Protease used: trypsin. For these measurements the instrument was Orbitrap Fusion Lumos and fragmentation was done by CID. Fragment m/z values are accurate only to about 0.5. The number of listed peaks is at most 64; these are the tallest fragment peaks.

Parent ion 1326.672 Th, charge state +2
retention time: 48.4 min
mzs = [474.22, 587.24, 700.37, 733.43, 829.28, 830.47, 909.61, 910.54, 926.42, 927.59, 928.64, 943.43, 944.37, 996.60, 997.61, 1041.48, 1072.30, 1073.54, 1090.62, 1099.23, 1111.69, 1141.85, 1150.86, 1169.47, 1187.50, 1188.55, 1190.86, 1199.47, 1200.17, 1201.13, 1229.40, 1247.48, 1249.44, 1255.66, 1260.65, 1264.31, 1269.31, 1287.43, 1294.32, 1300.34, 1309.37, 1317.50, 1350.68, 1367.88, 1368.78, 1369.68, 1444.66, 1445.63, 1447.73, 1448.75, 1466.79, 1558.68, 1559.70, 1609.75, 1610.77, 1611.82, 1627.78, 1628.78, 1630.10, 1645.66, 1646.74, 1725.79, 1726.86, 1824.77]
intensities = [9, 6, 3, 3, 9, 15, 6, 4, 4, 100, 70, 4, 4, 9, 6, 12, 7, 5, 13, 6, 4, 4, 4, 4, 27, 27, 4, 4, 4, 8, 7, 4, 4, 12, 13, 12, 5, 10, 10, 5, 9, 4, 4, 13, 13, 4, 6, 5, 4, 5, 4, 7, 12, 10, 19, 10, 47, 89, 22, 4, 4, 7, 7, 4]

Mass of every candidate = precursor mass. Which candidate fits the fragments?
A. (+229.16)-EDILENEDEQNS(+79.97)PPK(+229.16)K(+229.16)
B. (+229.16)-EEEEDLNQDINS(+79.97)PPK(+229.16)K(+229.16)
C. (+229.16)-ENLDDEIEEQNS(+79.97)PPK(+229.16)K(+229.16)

A = (+229.16)-EDILENEDEQNS(+79.97)PPK(+229.16)K(+229.16).

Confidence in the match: 99%
Interpreted peaks:
* 733.43 = y2
* 830.47 = y3
* 927.59 = y4
* 474.22 = b2
* 587.24 = b3
* 700.37 = b4
* 829.28 = b5
* 943.43 = b6
* 1187.50 = b8
* 1444.66 = b10
* 1558.68 = b11
* 909.61 = y4-H2O
* 996.60 = y5-H3PO4
* 1367.88 = y8-H3PO4
* 1447.73 = y8-H2O
* 1448.75 = y8-NH3
* 1041.48 = y14-H3PO4++
* 926.42 = b6-NH3
* 1169.47 = b8-H2O
* 1627.78 = b12-H3PO4
* 928.64 = y4 13C
* 997.61 = y5-H3PO4 13C
* 1368.78 = y8-H3PO4 13C
* 1445.63 = b10 13C